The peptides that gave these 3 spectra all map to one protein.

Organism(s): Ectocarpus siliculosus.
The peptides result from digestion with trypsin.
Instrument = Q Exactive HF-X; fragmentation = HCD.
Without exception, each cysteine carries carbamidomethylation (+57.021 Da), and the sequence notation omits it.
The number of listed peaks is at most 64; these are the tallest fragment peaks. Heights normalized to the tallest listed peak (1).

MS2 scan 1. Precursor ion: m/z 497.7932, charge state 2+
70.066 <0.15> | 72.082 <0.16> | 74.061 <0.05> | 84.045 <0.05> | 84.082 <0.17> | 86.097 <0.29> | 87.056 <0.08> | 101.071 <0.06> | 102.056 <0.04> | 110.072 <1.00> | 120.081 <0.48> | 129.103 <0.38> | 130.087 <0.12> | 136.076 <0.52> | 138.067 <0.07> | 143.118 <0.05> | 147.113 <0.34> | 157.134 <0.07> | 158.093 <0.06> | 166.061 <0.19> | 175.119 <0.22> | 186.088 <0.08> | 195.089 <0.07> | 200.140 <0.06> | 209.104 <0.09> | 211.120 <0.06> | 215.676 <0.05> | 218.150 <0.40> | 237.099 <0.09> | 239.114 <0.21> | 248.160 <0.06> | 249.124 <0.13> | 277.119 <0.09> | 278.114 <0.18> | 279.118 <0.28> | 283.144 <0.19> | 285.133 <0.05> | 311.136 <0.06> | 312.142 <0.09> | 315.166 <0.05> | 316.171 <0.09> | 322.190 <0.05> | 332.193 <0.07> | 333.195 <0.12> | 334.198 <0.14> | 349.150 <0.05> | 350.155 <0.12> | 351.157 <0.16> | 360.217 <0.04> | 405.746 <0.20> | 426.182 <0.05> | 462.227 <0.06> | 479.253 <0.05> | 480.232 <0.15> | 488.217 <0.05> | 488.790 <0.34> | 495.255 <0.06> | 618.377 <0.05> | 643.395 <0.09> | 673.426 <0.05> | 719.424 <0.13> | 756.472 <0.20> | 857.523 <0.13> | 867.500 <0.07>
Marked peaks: 175.119: y1, 643.395: y6, 756.472: y7, 857.523: y8, 239.114: b2, 158.093: y1-NH3, 211.120: a2, 488.790: parent-H2O^2, 72.082: Imm-V, 74.061: Imm-T, 84.045: Imm-Q-NH3, 86.097: Imm-L/I, 101.071: Imm-Q, 110.072: Imm-H
Top hit: HTLAQLGVR (98%)

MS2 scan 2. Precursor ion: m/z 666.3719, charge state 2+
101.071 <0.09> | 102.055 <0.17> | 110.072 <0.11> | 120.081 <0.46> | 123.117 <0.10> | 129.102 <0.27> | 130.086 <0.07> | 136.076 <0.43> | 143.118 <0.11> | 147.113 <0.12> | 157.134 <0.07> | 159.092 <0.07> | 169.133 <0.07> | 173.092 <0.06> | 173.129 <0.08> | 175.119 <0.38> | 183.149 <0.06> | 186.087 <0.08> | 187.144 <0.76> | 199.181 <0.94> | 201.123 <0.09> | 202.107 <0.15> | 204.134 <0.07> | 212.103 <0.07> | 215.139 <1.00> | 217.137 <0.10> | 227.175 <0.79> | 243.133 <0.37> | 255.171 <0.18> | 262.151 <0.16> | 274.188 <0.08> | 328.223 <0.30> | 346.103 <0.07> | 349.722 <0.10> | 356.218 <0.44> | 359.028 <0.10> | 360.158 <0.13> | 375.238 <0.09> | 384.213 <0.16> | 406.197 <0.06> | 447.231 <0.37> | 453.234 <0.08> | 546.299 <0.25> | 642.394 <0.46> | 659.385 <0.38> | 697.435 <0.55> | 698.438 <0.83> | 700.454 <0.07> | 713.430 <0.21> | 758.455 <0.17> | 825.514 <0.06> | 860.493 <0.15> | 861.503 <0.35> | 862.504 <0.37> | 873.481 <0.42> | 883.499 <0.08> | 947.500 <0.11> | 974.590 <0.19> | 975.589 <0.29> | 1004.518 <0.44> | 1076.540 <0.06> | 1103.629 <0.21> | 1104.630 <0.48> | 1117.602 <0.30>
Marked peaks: 175.119: y1, 262.151: y2, 447.231: y4, 546.299: y5, 659.385: y6, 758.455: y7, 873.481: y8, 1004.518: y9, 1117.602: y10, 215.139: b2, 328.223: b3, 187.144: a2, 360.158: LMD internal, 101.071: Imm-Q
Top hit: TLLMDVLVGQSR (99%)

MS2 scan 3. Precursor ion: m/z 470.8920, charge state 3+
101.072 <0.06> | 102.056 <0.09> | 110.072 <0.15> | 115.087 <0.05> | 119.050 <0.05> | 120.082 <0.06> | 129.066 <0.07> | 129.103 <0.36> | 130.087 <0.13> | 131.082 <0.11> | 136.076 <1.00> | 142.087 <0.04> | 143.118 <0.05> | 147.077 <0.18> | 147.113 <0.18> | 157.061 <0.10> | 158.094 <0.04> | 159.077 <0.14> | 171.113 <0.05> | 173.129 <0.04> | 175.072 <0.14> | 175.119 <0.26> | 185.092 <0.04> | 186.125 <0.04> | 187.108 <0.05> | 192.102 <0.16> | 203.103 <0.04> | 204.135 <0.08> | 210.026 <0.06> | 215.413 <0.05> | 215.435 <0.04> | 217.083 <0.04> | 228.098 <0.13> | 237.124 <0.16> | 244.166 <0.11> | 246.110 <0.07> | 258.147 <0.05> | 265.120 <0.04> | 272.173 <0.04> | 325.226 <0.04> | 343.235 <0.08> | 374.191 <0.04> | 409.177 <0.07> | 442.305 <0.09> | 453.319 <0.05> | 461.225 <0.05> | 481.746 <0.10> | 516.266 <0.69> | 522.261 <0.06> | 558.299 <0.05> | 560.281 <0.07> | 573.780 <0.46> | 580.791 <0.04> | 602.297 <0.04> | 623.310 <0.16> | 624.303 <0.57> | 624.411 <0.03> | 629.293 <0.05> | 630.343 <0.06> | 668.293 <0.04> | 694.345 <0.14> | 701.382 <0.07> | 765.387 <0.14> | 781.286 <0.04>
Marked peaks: 175.119: y1, 560.281: y4, 516.266: y8^2, 573.780: y9^2, 624.303: y10^2, 265.120: b2, 158.094: y1-NH3, 237.124: a2, 217.083: TD internal, 101.072: Imm-Q, 102.056: Imm-E, 136.076: Imm-Y
Top hit: YTDTRVDEQQR (99%)

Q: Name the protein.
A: Snu114, GTPase of the U5 snRNP particle (Snu114, D8LIZ9).

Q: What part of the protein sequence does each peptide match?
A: TLLMDVLVGQSR (146-157), YTDTRVDEQQR (169-179), HTLAQLGVR (399-407).

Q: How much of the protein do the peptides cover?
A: Coverage by residue: 32 of 984 (3%).